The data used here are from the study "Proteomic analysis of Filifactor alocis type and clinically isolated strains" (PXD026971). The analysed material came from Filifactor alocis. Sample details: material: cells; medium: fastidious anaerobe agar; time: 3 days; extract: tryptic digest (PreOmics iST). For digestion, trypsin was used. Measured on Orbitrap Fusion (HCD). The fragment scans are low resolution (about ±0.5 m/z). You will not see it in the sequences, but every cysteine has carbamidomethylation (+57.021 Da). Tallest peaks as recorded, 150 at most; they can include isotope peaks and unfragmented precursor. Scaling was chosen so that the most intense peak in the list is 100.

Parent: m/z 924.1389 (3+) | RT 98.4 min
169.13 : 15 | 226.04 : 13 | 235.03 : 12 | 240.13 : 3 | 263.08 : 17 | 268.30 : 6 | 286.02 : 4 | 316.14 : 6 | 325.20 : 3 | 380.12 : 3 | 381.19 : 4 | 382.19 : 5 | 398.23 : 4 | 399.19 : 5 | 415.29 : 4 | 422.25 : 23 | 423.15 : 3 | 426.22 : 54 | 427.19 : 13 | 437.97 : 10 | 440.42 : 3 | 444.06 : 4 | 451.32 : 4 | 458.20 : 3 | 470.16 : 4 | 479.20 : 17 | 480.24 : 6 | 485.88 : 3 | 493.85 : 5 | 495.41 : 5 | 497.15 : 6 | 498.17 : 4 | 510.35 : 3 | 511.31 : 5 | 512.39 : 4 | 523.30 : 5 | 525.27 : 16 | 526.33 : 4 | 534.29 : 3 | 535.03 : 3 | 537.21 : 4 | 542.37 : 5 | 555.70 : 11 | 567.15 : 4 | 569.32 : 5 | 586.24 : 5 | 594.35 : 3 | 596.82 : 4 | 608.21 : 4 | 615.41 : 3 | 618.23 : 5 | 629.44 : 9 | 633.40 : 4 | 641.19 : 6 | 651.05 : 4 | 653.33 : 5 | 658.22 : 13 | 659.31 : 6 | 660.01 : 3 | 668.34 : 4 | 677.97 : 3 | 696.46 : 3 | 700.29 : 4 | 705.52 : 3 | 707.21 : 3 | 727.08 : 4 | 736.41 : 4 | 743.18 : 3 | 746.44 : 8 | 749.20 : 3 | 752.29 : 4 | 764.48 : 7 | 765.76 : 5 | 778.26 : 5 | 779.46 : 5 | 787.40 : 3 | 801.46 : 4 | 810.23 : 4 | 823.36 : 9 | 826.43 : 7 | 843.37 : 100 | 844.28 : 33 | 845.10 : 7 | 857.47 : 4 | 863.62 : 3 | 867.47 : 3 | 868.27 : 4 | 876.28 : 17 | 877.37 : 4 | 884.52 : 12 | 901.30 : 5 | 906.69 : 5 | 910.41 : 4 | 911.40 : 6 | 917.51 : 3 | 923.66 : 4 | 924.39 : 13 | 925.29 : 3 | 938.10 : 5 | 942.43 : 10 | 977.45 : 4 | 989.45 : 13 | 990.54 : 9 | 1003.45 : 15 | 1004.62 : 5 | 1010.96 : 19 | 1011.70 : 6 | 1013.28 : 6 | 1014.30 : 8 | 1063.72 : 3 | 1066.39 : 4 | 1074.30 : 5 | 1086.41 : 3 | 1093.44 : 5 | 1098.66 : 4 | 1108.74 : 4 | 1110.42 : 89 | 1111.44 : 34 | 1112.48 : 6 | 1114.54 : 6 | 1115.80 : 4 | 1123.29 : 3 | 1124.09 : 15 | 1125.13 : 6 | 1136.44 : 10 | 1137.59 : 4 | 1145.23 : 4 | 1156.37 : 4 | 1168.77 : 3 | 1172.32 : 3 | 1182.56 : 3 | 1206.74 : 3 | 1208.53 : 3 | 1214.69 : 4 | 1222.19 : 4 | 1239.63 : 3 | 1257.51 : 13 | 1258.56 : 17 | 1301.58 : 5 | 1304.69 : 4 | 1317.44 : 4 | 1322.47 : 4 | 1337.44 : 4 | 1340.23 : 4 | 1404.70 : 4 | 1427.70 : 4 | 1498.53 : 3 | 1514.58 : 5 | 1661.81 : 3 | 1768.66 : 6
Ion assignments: 618.23 y6; 746.44 y7; 843.37 y8; 422.25 y8²⁺; 942.43 y9; 1110.42 y11; 555.70 y11²⁺; 1257.51 y12; 629.44 y12²⁺; 1427.70 y14; 884.52 y18²⁺; 1010.96 y21²⁺; 1124.09 y23²⁺; 263.08 b2; 426.22 b3; 525.27 b4; 1003.45 b9; 1239.63 y12-H2O; 235.03 a2; 876.28 a8 or y18-NH3²⁺; 427.19 b3 iso1; 526.33 b4 iso1; 844.28 y8 iso1; 1004.62 b9 iso1; 1111.44 y11 iso1
Call: DFYVPQPGVPATAGIFPAVPQGTNNGR
Match probability: 99%
Mods: none; Error: +2.7 ppm; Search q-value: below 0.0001; Stretches of unproven order: D1-F2, P5-Q6, P7-V9, P10-A13, G14-I15, P17-A18, G22-R27